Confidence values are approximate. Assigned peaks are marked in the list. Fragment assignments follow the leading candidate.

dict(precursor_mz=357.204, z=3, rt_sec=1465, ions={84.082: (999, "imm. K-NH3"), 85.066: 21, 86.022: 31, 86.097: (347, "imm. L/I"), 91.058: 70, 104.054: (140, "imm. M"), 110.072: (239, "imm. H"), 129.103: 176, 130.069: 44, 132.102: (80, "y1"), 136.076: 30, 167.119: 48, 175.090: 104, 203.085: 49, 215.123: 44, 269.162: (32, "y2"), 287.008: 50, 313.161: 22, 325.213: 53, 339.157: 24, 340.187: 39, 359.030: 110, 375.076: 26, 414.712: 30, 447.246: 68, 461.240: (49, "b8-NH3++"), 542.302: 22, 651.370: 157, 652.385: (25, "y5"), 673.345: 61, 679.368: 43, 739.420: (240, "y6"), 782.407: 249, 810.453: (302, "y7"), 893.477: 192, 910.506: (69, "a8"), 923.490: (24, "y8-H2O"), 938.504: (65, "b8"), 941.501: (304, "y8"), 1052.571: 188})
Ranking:
1. KMASVRQHL (almost certain)
Theoretical neutral mass: 1068.5862 Da; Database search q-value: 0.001; From protein: Nucleoprotein TPR (TPR, P12270); Position in protein: 1105-1113; Species: Homo sapiens; Precursor neutral mass: 1068.590 Da; Residues the ladder does not order: V5-Q7

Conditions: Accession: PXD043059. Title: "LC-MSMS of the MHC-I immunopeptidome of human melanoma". The sample was obtained from Homo sapiens. Sample conditions: extract: MHC class I immunoprecipitated peptides. No protease step here; the peptides were measured undigested. These spectra were measured on orbitrap.